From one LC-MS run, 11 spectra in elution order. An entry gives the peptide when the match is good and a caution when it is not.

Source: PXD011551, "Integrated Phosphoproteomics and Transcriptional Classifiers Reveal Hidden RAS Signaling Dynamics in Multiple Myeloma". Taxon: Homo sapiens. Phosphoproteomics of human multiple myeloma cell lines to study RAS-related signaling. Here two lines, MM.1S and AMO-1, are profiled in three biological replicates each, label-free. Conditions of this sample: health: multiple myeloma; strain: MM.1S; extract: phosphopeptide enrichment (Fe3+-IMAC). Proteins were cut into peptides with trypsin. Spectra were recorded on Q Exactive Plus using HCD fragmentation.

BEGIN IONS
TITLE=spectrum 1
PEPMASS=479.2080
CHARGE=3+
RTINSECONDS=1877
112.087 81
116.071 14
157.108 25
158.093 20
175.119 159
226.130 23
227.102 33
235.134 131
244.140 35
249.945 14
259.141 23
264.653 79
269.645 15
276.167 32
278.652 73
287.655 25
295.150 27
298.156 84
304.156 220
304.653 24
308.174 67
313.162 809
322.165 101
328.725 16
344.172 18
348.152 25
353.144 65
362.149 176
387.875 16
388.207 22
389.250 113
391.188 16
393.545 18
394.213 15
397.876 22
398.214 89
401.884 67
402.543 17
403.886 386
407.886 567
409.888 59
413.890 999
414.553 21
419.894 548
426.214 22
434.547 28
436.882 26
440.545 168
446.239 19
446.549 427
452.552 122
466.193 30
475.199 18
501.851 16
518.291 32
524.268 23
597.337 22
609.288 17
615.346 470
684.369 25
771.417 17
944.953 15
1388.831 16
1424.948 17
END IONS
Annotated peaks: 175.119 (y1) | 276.167 (y2) | 389.250 (y3) | 518.291 (y4) | 615.346 (y5) | 308.174 (y5^2+) | 244.140 (b2) | 157.108 (y1-18) | 158.093 (y1-17) | 259.141 (y2-17) | 597.337 (y5-18) | 684.369 (y6-98) | 226.130 (b2-18) | 313.162 (b3-98) | 235.134 (b4-98^2+) | 278.652 (b5-98^2+) | 362.149 (b6-98^2+) | 475.199 (b8-98^2+) | 446.549 (precursor-98^3+) | 112.087 (immonium R-17)
Best candidate: RSS(+79.97)RSS(+79.97)PELTR [more likely than not, 75%]; RSSRS(+79.97)S(+79.97)PELTR [less likely, 10%]; RS(+79.97)SRSS(+79.97)PELTR [less likely, 10%]
Positional isomers that this scan does not fully resolve.
Protein match: Serine/arginine repetitive matrix protein 2 (SRRM2, Q9UQ35)

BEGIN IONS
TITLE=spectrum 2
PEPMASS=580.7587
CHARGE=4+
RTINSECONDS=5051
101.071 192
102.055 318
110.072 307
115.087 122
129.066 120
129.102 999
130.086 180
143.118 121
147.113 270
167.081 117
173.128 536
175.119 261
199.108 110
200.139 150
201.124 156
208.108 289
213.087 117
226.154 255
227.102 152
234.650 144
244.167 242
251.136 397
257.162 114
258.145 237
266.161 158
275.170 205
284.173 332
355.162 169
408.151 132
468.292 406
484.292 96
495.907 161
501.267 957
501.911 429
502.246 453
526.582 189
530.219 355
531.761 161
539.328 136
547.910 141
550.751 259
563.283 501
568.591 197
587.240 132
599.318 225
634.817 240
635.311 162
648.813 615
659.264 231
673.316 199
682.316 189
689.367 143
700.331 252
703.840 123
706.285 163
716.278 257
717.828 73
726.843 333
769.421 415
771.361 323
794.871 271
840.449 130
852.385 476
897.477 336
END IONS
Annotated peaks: 147.113 (y1) | 275.170 (y2) | 501.267 (y4) | 251.136 (y4^2+) | 673.316 (y6) | 587.240 (b5) | 716.278 (b6) | 550.751 (b9^2+) | 648.813 (b11^2+) | 129.102 (y1-18) | 130.086 (y1-17) | 257.162 (y2-18) | 258.145 (y2-17) | 726.843 (b13-98^2+) | 355.162 (internal-PEQ) | 530.219 (internal-DREE) | 101.071 (immonium Q) | 102.055 (immonium E)
Best candidate: GDREEEVERPVSS(+79.97)PGDPEQK [more likely than not, 70%]; GDREEEVERPVS(+79.97)SPGDPEQK [less likely, 20%]
Positional isomers that this scan does not fully resolve.
Protein match: Zinc finger ZZ-type and EF-hand domain-containing protein 1 (ZZEF1, O43149)

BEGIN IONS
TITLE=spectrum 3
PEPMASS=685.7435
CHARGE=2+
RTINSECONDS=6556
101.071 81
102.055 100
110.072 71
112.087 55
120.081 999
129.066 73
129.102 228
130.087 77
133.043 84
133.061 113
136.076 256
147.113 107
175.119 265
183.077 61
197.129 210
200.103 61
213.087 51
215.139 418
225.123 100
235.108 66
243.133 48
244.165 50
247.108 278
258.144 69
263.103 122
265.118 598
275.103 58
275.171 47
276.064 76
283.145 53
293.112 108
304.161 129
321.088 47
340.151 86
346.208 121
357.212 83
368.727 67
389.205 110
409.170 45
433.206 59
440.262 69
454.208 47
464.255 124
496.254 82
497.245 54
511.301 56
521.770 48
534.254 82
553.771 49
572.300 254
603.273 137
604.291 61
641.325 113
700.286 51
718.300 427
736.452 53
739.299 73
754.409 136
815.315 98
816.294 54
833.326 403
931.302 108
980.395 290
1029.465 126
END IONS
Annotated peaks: 175.119 (y1) | 304.161 (y2) | 433.206 (y3) | 534.254 (y4) | 931.302 (y7) | 293.112 (b2) | 603.273 (y5-98) | 718.300 (y6-98) | 833.326 (y7-98) | 980.395 (y8-98) | 275.103 (b2-18) | 102.055 (a1) | 265.118 (a2) | 235.108 (internal-FD-28) | 263.103 (internal-FD) | 112.087 (immonium R-17) | 120.081 (immonium F) | 136.076 (immonium Y)
Best candidate: EYFDDS(+79.97)TEER [highly likely, 95%]
Modified residues: phosphorylation on S6; Share of listed intensity explained: 49%; Backbone bonds with an ion: 6 of 9; Protein match: Serum response factor-binding protein 1 (SRFBP1, Q8NEF9)

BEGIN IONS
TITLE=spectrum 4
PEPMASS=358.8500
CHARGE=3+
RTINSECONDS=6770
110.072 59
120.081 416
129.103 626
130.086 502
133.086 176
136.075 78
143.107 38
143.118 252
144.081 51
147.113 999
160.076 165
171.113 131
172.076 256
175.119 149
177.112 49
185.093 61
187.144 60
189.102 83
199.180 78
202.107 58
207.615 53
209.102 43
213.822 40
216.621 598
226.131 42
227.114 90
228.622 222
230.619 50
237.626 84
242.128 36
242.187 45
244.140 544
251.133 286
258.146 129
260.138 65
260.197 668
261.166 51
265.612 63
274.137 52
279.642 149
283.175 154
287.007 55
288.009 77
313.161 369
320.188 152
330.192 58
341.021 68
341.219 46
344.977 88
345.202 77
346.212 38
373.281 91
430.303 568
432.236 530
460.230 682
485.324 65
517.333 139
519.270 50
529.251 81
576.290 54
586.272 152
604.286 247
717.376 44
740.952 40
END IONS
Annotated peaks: 147.113 (y1) | 260.197 (y2) | 373.281 (y3) | 187.144 (y3^2+) | 430.303 (y4) | 517.333 (y5) | 244.140 (b2) | 129.103 (y1-18) | 130.086 (y1-17) | 242.187 (y2-18) | 226.131 (b2-18) | 227.114 (b2-17) | 313.161 (b3-98) | 460.230 (b4-98) | 230.619 (b4-98^2+) | 274.137 (b5-98^2+) | 604.286 (b6-98) | 143.118 (internal-GL-28) | 171.113 (internal-GL) | 258.146 (internal-SGL) | 120.081 (immonium F)
Best candidate: SRS(+79.97)FSGLIK [almost certain, 98%]
Modified residues: phosphorylation on S3; Share of listed intensity explained: 58%; Backbone bonds with an ion: 6 of 8; Protein match: Rho GTPase-activating protein 19 (ARHGAP19, Q14CB8)

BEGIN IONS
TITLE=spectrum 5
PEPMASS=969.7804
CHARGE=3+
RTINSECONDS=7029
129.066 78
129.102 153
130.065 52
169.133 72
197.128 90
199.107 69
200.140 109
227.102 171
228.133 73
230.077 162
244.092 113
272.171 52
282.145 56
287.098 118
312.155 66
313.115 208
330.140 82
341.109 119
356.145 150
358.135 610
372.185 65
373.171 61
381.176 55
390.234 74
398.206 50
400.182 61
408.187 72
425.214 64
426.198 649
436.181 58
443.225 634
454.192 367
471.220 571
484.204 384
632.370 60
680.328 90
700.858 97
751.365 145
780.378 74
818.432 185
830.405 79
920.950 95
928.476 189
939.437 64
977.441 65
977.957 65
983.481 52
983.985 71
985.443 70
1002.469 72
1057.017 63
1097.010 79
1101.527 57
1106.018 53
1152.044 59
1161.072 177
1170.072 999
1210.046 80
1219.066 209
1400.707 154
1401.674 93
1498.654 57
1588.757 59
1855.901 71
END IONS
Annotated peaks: 390.234 (y3) | 632.370 (y5) | 818.432 (y7) | 1106.018 (y20^2+) | 1219.066 (y22^2+) | 129.066 (b2) | 244.092 (b3) | 358.135 (b4) | 471.220 (b5) | 129.102 (y1-18) | 1400.707 (y13-98) | 700.858 (y13-98^2+) | 830.405 (y16-98^2+) | 928.476 (y18-98^2+) | 1057.017 (y20-98^2+) | 1097.010 (y20-18^2+) | 1170.072 (y22-98^2+) | 1210.046 (y22-18^2+) | 341.109 (b4-17) | 454.192 (b5-17) | 330.140 (a4) | 443.225 (a5) | 169.133 (internal-PV-28) | 197.128 (internal-PV) | 199.107 (internal-TP) | 200.140 (internal-NI-28) | 227.102 (internal-PE) | 228.133 (internal-NI) | 230.077 (internal-DN) | 287.098 (internal-GDN) | 356.145 (internal-PEE) | 372.185 (internal-ENK) | 400.182 (internal-GDNI) | 484.204 (internal-PEEQ) | 680.328 (internal-PEEQPV)
Best candidate: AGDNIPEEQPVASTPTTVS(+79.97)DGENKKDK [more likely than not, 75%]; AGDNIPEEQPVASTPTT(+79.97)VSDGENKKDK [less likely, 10%]; AGDNIPEEQPVASTPT(+79.97)TVSDGENKKDK [less likely, 10%]
Positional isomers that this scan does not fully resolve.
Protein match: Thioredoxin-related transmembrane protein 2 (TMX2, Q9Y320)

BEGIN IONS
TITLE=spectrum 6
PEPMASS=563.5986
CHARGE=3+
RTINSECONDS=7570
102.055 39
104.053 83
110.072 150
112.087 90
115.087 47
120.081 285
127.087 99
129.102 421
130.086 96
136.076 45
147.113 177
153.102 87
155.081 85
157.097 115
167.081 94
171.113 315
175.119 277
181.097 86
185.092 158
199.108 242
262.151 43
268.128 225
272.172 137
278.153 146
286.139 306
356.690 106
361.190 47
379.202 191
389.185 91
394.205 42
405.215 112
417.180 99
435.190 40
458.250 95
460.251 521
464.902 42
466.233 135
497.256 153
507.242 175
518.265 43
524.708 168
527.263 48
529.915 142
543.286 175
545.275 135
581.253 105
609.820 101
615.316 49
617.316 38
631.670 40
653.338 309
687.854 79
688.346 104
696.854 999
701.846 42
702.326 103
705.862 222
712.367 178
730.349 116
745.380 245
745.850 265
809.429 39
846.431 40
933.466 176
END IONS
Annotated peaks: 175.119 (y1) | 262.151 (y2) | 460.251 (y4) | 702.326 (y11^2+) | 745.850 (y12^2+) | 529.915 (y13^3+) | 199.108 (b2) | 286.139 (b3) | 543.286 (y5-98) | 394.205 (y7-98^2+) | 609.820 (y10-98^2+) | 653.338 (y11-98^2+) | 696.854 (y12-98^2+) | 745.380 (y13-98^2+) | 181.097 (b2-18) | 268.128 (b3-18) | 171.113 (a2) | 157.097 (internal-PS-28) | 167.081 (internal-PS-18) | 185.092 (internal-PS) | 112.087 (immonium R-17) | 120.081 (immonium F)
Best candidate: TPSSFRQPFT(+79.97)PTSR [almost certain, 99%]
Modified residues: phosphorylation on T10; Share of listed intensity explained: 53%; Backbone bonds with an ion: 6 of 13; Protein match: Nuclear pore complex protein Nup107 (NUP107, P57740)

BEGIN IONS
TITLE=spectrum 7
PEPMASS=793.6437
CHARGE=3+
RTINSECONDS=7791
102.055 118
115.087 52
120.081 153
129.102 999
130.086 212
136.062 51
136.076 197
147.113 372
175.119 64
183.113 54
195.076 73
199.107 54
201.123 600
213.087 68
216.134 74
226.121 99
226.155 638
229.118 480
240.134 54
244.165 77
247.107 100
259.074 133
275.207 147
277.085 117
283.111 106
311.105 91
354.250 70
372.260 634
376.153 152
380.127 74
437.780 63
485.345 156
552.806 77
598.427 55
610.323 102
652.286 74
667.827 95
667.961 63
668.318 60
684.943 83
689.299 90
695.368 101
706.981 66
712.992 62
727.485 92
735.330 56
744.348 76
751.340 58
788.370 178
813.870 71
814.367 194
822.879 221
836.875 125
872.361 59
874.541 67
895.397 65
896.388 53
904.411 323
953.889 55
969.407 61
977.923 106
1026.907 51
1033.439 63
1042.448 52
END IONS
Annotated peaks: 147.113 (y1) | 275.207 (y2) | 372.260 (y3) | 485.345 (y4) | 727.485 (y6) | 874.541 (y7) | 437.780 (y7^2+) | 552.806 (y9^2+) | 610.323 (y10^2+) | 667.827 (y11^2+) | 229.118 (b2) | 376.153 (b3) | 129.102 (y1-18) | 130.086 (y1-17) | 354.250 (y3-18) | 788.370 (y14-98^2+) | 1026.907 (y17-98^2+) | 201.123 (a2) | 226.155 (internal-PK) | 259.074 (internal-EM(+15.99)-18) | 277.085 (internal-EM(+15.99)) | 283.111 (internal-M(+15.99)Y-28) | 311.105 (internal-M(+15.99)Y) | 102.055 (immonium E) | 120.081 (immonium F) | 136.076 (immonium Y)
Best candidate: VEM(+15.99)YS(+79.97)GS(+79.97)DDDDDFNKLPKK [more likely than not, 80%]; VEM(+15.99)Y(+79.97)SGS(+79.97)DDDDDFNKLPKK [less likely, 15%]
Positional isomers that this scan does not fully resolve.
Protein match: Eukaryotic translation initiation factor 5B (EIF5B, O60841)

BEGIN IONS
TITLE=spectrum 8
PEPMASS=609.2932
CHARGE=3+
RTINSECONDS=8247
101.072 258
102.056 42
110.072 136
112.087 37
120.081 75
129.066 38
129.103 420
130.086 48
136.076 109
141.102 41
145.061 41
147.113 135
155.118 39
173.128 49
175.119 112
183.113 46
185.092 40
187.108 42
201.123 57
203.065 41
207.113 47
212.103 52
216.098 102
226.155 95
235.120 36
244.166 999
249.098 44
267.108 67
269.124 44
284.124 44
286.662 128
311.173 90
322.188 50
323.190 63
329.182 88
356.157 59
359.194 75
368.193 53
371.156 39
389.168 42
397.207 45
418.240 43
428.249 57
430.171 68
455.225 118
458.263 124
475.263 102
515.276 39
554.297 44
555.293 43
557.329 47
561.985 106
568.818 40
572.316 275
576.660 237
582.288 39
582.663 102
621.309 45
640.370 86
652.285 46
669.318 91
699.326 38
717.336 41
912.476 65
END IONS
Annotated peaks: 147.113 (y1) | 244.166 (y2) | 359.194 (y3) | 458.263 (y4) | 557.329 (y5) | 201.123 (b2) | 329.182 (b3) | 428.249 (b4) | 515.276 (b5) | 717.336 (b7) | 129.103 (y1-18) | 130.086 (y1-17) | 226.155 (y2-18) | 640.370 (y6-18) | 912.476 (y9-98) | 183.113 (b2-18) | 311.173 (b3-18) | 699.326 (b7-18) | 173.128 (a2) | 389.168 (internal-VSDS) | 101.072 (immonium Q)
Best candidate: LSQVSDSVS(+79.97)GQTVVDPK [about even, 60%]; LSQVSDSVSGQT(+79.97)VVDPK [less likely, 35%]
Positional isomers that this scan does not fully resolve.
Protein match: Pre-mRNA-processing factor 6 (PRPF6, O94906)

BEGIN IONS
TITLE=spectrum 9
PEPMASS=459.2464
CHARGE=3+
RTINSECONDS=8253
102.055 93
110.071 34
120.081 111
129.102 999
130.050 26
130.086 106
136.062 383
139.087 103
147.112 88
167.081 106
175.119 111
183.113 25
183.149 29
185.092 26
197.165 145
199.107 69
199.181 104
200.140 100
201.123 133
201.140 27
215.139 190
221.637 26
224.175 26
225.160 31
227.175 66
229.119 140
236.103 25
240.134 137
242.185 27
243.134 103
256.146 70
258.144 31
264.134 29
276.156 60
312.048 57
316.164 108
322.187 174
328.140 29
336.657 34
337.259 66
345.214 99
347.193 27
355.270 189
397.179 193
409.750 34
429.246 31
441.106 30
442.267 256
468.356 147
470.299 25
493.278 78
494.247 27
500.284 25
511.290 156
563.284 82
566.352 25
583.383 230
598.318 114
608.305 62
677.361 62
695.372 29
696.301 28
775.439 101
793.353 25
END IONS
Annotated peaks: 147.112 (y1) | 345.214 (y3) | 442.267 (y4) | 221.637 (y4^2+) | 696.301 (y6) | 793.353 (y7) | 397.179 (y7^2+) | 242.185 (b2) | 355.270 (b3) | 468.356 (b4) | 583.383 (b5) | 129.102 (y1-18) | 130.086 (y1-17) | 511.290 (y5-98) | 256.146 (y5-98^2+) | 598.318 (y6-98) | 695.372 (y7-98) | 224.175 (b2-18) | 225.160 (b2-17) | 337.259 (b3-18) | 566.352 (b5-17)
Best candidate: KLLLDPSS(+79.97)PPTK [almost certain, 98%]
Modified residues: phosphorylation on S8; Share of listed intensity explained: 46%; Backbone bonds with an ion: 8 of 11; Protein match: Ragulator complex protein LAMTOR1 (LAMTOR1, Q6IAA8)

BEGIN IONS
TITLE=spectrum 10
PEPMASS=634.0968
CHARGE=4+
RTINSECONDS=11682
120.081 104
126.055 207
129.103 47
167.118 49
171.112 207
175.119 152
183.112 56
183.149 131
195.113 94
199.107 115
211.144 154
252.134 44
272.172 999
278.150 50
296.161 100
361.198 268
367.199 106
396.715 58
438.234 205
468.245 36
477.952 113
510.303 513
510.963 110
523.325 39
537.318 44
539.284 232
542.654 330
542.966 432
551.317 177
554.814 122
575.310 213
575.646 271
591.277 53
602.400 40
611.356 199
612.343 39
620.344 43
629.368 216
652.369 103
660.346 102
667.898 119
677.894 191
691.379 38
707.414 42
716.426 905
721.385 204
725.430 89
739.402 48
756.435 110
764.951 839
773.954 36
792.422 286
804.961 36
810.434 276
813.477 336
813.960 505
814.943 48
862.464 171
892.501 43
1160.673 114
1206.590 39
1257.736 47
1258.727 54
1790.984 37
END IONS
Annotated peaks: 175.119 (y1) | 272.172 (y2) | 1206.590 (y11) | 660.346 (y12^2+) | 542.966 (y15^3+) | 862.464 (y16^2+) | 575.310 (y16^3+) | 199.107 (b2) | 296.161 (b3) | 468.245 (b5) | 539.284 (b6) | 652.369 (b7) | 739.402 (b8) | 810.434 (b9) | 537.318 (y5-98) | 554.814 (y11-98^2+) | 611.356 (y12-98^2+) | 667.898 (y13-98^2+) | 716.426 (y14-98^2+) | 764.951 (y15-98^2+) | 813.477 (y16-98^2+) | 892.501 (y18-98^2+) | 278.150 (b3-18) | 721.385 (b8-18) | 792.422 (b9-18) | 171.112 (a2) | 167.118 (internal-PP-28) | 183.149 (internal-PL-28) | 195.113 (internal-PP) | 211.144 (internal-PL) | 367.199 (internal-PPTA) | 438.234 (internal-PPTAA) | 551.317 (internal-PPTAAL) | 575.646 (y16^3+ iso1)
Best candidate: TPPTAALSAPPPLISTLGGRPVS(+79.97)PR [highly likely, 90%]; TPPTAALSAPPPLIS(+79.97)TLGGRPVSPR [less likely, 5%]
Positional isomers that this scan does not fully resolve.
Modified residues: phosphorylation on S23; Share of listed intensity explained: 68%; Backbone bonds with an ion: 12 of 24; Protein match: Autism susceptibility gene 2 protein (AUTS2, Q8WXX7)

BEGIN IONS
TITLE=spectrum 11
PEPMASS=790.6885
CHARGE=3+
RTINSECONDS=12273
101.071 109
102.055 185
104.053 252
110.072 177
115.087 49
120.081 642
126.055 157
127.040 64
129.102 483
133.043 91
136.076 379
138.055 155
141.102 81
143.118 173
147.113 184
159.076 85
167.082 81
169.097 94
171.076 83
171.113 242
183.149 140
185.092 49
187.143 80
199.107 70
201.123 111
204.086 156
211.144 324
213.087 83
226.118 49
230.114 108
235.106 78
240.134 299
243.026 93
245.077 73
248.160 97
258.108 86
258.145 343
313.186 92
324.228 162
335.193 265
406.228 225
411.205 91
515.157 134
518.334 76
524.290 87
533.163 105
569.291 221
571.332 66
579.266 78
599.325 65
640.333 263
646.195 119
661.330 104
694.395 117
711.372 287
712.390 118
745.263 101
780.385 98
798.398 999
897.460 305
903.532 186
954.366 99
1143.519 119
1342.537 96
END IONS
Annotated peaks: 147.113 (y1) | 248.160 (y2) | 335.193 (y3) | 406.228 (y4) | 569.291 (y5) | 640.333 (y6) | 711.372 (y7) | 798.398 (y8) | 897.460 (y9) | 1143.519 (y11) | 171.113 (b2) | 258.145 (b3) | 599.325 (b6) | 1342.537 (b12) | 129.102 (y1-18) | 780.385 (y8-18) | 240.134 (b3-18) | 694.395 (b7-18) | 143.118 (a2) | 159.076 (internal-AS) | 183.149 (internal-PL-28) | 201.123 (internal-IS) | 211.144 (internal-PL) | 230.114 (internal-SAA) | 235.106 (internal-AY) | 324.228 (internal-PLI) | 104.053 (immonium M) | 133.043 (immonium C(cam)) | 136.076 (immonium Y)
Best candidate: VASMPLISS(+79.97)TC(+57.02)DMVSAAYASTK [about even, 40%]; VASMPLIS(+79.97)STC(+57.02)DMVSAAYASTK [less likely, 30%]; VASMPLISST(+79.97)C(+57.02)DMVSAAYASTK [less likely, 25%]
Positional isomers that this scan does not fully resolve.
Protein match: Perilipin-3 (PLIN3, O60664)